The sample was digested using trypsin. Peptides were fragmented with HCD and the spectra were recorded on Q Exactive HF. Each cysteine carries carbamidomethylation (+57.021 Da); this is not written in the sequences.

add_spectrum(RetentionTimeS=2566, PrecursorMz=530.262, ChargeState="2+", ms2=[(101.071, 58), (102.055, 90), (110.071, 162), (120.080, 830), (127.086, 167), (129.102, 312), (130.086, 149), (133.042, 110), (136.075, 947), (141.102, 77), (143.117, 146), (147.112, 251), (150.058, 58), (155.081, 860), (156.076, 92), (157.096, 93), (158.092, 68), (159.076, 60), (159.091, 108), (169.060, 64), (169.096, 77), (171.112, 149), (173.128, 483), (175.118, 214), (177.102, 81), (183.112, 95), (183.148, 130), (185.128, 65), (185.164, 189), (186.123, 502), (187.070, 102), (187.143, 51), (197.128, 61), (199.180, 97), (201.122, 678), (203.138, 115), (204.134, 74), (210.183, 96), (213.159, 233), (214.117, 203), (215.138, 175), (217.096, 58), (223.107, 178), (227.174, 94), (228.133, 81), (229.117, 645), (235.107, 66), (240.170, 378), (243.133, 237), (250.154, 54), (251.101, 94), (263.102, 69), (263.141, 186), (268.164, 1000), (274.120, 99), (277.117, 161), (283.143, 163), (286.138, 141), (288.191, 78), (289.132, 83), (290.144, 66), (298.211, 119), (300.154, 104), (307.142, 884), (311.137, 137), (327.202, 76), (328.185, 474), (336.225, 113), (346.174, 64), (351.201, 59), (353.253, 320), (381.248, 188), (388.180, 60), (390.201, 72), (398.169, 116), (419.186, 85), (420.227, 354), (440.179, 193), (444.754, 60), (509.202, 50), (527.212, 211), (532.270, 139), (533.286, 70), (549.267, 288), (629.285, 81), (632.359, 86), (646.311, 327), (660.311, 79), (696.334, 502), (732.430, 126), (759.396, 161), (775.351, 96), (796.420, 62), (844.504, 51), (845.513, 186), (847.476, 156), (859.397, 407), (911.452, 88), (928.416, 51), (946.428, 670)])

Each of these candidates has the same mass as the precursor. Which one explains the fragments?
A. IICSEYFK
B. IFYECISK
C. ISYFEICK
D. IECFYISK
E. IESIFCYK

Answer: C
Matched b and y ions stand at 3 for A, 2 for B, 8 for C, 3 for D and 3 for E.

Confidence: 99%
Labelled peaks: 102.06 [imm. E] | 120.08 [imm. F] | 129.10 [y1-H2O] | 130.09 [y1-NH3] | 133.04 [imm. C(cam)] | 136.08 [imm. Y] | 147.11 [y1] | 173.13 [a2] | 183.11 [b2-H2O] | 201.12 [b2] | 289.13 [y2-H2O] | 307.14 [y2] | 346.17 [b3-H2O] | 390.20 [int FEI] | 398.17 [int SYF] | 420.23 [y3] | 440.18 [int YFE] | 527.21 [int SYFE] | 549.27 [y4] | 696.33 [y5] | 859.40 [y6] | 928.42 [y7-H2O] | 946.43 [y7]